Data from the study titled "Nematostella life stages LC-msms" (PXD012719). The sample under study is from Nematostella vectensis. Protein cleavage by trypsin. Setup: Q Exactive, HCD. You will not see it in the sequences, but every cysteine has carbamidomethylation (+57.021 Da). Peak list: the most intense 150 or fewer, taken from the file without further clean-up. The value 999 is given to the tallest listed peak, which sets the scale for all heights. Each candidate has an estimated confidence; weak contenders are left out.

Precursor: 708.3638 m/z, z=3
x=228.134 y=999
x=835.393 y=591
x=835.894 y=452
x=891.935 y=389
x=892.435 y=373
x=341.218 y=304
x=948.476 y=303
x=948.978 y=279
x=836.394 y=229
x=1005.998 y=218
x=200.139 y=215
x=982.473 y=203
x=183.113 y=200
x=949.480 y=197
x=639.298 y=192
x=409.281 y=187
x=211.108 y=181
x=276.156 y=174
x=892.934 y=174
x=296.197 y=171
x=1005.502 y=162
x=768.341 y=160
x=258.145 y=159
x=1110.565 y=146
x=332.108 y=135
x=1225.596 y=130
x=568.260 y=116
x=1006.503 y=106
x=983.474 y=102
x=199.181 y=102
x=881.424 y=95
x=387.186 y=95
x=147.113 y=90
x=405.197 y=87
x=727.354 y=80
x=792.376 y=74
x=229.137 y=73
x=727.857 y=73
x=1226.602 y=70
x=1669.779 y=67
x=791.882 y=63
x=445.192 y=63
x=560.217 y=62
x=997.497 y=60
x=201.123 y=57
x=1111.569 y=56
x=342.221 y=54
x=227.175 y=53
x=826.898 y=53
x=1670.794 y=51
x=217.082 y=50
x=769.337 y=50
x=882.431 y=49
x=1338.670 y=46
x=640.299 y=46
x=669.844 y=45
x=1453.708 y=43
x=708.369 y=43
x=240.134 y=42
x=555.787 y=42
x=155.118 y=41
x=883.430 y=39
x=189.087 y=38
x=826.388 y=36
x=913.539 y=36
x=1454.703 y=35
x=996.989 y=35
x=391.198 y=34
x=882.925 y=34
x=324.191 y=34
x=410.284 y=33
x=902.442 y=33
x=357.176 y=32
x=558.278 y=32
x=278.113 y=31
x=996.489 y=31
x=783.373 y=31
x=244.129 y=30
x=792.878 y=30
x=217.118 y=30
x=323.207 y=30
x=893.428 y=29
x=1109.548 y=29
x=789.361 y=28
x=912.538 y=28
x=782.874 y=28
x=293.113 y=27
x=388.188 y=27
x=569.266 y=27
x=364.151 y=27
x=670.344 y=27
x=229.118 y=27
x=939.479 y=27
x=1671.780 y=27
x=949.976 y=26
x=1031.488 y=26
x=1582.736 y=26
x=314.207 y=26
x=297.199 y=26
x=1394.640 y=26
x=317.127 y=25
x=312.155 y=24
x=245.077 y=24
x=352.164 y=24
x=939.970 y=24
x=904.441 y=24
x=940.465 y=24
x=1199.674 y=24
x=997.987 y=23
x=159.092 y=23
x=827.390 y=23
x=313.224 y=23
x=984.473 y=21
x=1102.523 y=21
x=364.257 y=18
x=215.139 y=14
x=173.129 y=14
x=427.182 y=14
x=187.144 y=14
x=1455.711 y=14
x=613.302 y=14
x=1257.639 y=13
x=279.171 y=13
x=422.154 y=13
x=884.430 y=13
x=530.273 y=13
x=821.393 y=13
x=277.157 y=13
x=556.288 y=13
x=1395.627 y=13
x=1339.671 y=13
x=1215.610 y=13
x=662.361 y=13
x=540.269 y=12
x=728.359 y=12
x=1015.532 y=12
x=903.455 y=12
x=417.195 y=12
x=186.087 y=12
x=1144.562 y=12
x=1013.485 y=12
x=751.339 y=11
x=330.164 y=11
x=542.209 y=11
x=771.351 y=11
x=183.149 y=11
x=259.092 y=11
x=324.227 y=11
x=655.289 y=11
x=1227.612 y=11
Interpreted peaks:
147.113,y1 +K
276.156,y2 +E
405.197,y3 +E
568.260,y4 +Y
639.298,y5 +A
768.341,y6 +E
881.424,y7 +L
982.473,y8 +T
1110.565,y9 +K
555.787,y9++
1225.596,y10 +D
613.302,y10++
1338.670,y11 +L
669.844,y11++
1453.708,y12 +D
727.354,y12++
1582.736,y13 +E
791.882,y13++
1669.779,y14 +S
835.393,y14++
891.935,y15++ +L
948.476,y16++ +L
1005.502,y17++ +N
228.134,b2 +IN
341.218,b3 +L
258.145,y2-H2O
387.186,y3-H2O
782.874,y13-H2O++
826.388,y14-H2O++
939.479,y16-H2O++
211.108,b2-NH3
323.207,b3-H2O
324.191,b3-NH3
996.489,b9-NH3
200.139,a2
313.224,a3
173.129,internal LS-CO
183.113,internal LS-H2O
187.144,internal TL-CO
189.087,internal SE-CO
199.181,internal LL-CO
201.123,internal LS
215.139,internal TL
217.082,internal SE
227.175,internal LL
229.118,internal DL
244.129,internal DK
245.077,internal ED
259.092,internal EE
293.113,internal YE
296.197,internal LLS-H2O
312.155,internal LSE-H2O
314.207,internal LLS
330.164,internal LSE
332.108,internal SED
364.151,internal EAY
422.154,internal YEE
445.192,internal LSED
229.137,b2 isotope
277.157,y2 isotope
297.199,internal LLS-H2O isotope
342.221,b3 isotope
388.188,y3-H2O isotope
556.288,y9++ isotope
569.266,y4 isotope
640.299,y5 isotope
670.344,y11++ isotope
727.857,y12++ isotope
728.359,y12++ 2nd isotope
783.373,y13-H2O++ isotope
835.894,y14++ isotope
836.394,y14++ 2nd isotope
882.431,y7 isotope
883.430,y7 2nd isotope
884.430,y7 3rd isotope
892.435,y15++ isotope
892.934,y15++ 2nd isotope
893.428,y15++ 3rd isotope
948.978,y16++ isotope
949.480,y16++ 2nd isotope
949.976,y16++ 3rd isotope
983.474,y8 isotope
984.473,y8 2nd isotope
1005.998,y17++ isotope
1006.503,y17++ 2nd isotope
1111.569,y9 isotope
1226.602,y10 isotope
1227.612,y10 2nd isotope
1339.671,y11 isotope
1454.703,y12 isotope
1455.711,y12 2nd isotope
1670.794,y14 isotope
Proposed sequence: INLLSEDLDKTLEAYEEK
Confidence: 99%
Chemical formula: C93H151N21O35 | Monoisotopic mass: 2122.0681 Da | Share of listed intensity explained: 85% | Bond coverage: 17 of 17 | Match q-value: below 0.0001 | Protein match: Tropomyosin (NEMVEDRAFT_v1g109978, A7S9G3) | Position in protein: 50-67 | Taxon: Nematostella vectensis | Observed mass: 2122.070 Da